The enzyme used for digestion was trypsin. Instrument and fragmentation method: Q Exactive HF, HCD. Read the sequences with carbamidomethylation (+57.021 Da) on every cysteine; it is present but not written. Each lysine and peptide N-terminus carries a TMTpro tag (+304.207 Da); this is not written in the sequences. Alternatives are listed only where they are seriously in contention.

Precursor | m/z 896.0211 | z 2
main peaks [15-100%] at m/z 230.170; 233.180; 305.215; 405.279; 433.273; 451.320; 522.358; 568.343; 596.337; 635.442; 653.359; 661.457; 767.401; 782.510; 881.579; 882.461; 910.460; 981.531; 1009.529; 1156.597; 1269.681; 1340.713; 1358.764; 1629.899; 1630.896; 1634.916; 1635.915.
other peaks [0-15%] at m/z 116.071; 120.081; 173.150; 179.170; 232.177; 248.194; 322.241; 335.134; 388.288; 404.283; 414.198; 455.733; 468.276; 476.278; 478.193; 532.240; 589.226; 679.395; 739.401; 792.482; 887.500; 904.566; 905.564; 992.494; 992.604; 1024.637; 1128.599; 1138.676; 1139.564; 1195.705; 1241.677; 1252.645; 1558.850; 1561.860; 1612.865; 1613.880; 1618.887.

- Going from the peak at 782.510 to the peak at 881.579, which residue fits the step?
  Gap of 99.069 observed, consistent with residue mass 99.068 for valine (V).

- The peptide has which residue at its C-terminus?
  Lysine, symbol K.

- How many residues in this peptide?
  10 residues.

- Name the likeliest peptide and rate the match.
  QYGNE[+14.0157]VFLAK
Confidence: probable, 90%

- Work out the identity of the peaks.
  451.320 y1 | 522.358 y2 | 635.442 y3 | 782.510 y4 | 881.579 y5 | 1024.637 y6 | 1138.676 y7 | 1195.705 y8 | 1358.764 y9 | 433.273 b1 | 596.337 b2 | 653.359 b3 | 767.401 b4 | 910.460 b5 | 1009.529 b6 | 1156.597 b7 | 1269.681 b8 | 1340.713 b9 | 992.494 b6-17 | 1139.564 b7-17 | 1252.645 b8-17 | 405.279 a1 | 568.343 a2 | 882.461 a5 | 981.531 a6 | 1128.599 a7 | 887.500 parent-17^2 | 335.134 YGN internal | 414.198 GNE[+14.0157]V internal | 478.193 YGNE[+14.0157] internal | 120.081 immonium F | 305.215 tag ion